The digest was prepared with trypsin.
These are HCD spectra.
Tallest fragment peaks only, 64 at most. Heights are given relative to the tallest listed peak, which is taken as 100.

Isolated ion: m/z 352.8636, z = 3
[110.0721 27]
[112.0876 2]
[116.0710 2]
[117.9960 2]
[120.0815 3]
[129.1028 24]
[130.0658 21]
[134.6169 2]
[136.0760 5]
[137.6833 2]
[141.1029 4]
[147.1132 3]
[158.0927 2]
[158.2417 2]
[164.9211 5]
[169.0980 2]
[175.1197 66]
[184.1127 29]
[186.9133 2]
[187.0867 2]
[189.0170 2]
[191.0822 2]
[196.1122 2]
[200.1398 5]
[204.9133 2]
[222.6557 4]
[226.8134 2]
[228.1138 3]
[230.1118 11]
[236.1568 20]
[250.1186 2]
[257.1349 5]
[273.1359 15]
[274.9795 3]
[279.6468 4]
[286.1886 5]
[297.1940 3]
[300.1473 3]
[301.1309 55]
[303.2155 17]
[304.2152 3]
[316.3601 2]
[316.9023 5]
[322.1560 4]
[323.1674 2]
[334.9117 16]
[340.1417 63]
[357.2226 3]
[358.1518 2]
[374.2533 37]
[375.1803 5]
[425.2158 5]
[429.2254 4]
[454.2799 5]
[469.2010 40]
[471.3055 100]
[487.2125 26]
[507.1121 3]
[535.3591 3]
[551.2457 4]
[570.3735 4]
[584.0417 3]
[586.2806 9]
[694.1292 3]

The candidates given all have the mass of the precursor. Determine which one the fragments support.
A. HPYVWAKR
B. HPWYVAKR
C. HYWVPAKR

Pick C, HYWVPAKR. Ion types: b and y; matched: 3 for A, 3 for B and 9 for C.

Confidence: 0.99
Fragment annotation: {"Imm-H": 110.0721, "Imm-R-NH3": 112.0876, "Imm-Y": 136.0760, "int. PA-CO": 141.1029, "y1-NH3": 158.0927, "int. PA": 169.0980, "y1": 175.1197, "int. AK": 200.1398, "y4++": 236.1568, "a2": 273.1359, "y2-NH3": 286.1886, "int. PAK": 297.1940, "b2": 301.1309, "y2": 303.2155, "y3-NH3": 357.2226, "y3": 374.2533, "y4-NH3": 454.2799, "b3-H2O": 469.2010, "y4": 471.3055, "b3": 487.2125, "y5": 570.3735, "b4": 586.2806}